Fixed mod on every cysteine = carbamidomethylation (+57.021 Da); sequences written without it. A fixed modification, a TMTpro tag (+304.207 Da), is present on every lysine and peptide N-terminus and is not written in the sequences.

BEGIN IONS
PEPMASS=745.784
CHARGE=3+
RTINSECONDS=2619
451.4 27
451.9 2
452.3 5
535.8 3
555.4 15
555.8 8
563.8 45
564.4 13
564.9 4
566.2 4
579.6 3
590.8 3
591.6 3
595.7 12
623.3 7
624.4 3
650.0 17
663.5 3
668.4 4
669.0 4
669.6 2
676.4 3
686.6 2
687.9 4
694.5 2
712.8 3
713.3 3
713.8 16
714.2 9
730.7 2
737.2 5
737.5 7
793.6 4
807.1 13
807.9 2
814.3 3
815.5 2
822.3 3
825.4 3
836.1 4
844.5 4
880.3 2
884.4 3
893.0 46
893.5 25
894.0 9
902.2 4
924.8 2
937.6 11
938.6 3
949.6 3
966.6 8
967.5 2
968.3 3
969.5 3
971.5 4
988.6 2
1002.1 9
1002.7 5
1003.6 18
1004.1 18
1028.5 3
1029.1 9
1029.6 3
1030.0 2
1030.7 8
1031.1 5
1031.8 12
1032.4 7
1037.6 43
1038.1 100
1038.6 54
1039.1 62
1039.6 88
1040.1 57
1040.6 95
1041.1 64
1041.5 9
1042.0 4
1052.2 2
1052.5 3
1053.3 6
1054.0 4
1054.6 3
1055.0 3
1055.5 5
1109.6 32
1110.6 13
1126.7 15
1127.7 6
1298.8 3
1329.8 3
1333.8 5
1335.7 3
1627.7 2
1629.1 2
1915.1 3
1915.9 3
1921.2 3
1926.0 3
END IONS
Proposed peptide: KAEGDAKGDK (confidence 99%)
Calculated mass: 2234.3377 Da; Neutral mass: 2234.330 Da; Order not shown by the fragments: G4-D5
Peak assignments:
451.4	y1
563.8	y5++
566.2	y2
590.8	b6++
595.7	b9+++
623.3	y3
624.4	y3 iso1
650.0	y7++
714.2	y8++
737.5	b1
807.1	b7++
893.0	b9++
937.6	b3
938.6	b3 iso1
1037.6	y4-H2O
1038.6	y4-NH3
1055.5	y4
1109.6	b5
1110.6	b5 iso1
1126.7	y5
1127.7	y5 iso1
1298.8	y7

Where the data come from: Biological source: Homo sapiens. OOPS (AGPC phase partition) interfaces and inputs solubilised in RapiGest, reduced, alkylated, trypsin digested, TMTpro labelled, high-pH reverse-phase fractionated; nano-LC C18 on Orbitrap Eclipse, DDA with TMT MS2/MS3. Proteolysis: trypsin. The peptide ions were fragmented by CID. MS2 resolution: low (0.5 m/z tolerance).